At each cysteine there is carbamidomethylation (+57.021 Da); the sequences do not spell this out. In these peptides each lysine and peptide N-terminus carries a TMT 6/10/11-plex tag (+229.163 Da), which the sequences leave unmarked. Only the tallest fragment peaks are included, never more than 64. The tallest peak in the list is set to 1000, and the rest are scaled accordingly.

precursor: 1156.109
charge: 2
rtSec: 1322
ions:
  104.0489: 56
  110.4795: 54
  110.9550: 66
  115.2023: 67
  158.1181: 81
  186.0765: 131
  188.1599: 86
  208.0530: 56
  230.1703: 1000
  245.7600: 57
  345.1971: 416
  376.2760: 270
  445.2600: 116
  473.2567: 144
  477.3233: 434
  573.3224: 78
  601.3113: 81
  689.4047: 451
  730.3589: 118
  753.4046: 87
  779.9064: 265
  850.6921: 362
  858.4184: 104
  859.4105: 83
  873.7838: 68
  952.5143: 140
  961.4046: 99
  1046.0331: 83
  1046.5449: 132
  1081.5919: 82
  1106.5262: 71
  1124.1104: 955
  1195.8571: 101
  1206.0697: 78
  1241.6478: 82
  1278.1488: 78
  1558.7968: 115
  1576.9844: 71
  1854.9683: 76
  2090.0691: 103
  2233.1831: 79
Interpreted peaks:
m/z 376.2760: y1+
m/z 477.3233: y2+
m/z 753.4046: y4+
m/z 345.1971: b1+
m/z 473.2567: b2+
m/z 601.3113: b3+
m/z 730.3589: b4+
m/z 858.4184: b5+
m/z 1558.7968: b9+
m/z 779.9064: b9++
m/z 689.4047: y4-CH4SO+
m/z 445.2600: a2+
m/z 573.3224: a3+
m/z 1124.1104: p-CH4SO++
m/z 230.1703: whole tag
Candidates:
1. DQQEQVKEDM[Oxidation]ETK	near certain, 99%
Elemental formula: C88[13C]12H166N21[15N]3O35S
Monoisotopic mass: 2310.1982 Da
Backbone bonds with an ion: 8 of 12
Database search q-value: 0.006
Measured neutral mass: 2310.203 Da

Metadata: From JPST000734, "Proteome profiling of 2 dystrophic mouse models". The analysed material came from Mus musculus. Sample details: strain: C57BL/6 background; material: tibialis anterior muscle; health: mixed: healthy and Duchenne muscular dystrophy models; multiplexed genotypes: wild type, mdx, mdx52 (3 mice each); fraction: IEF fraction 28. Digest: trypsin. The spectra come from Q Exactive, and fragmentation was by HCD.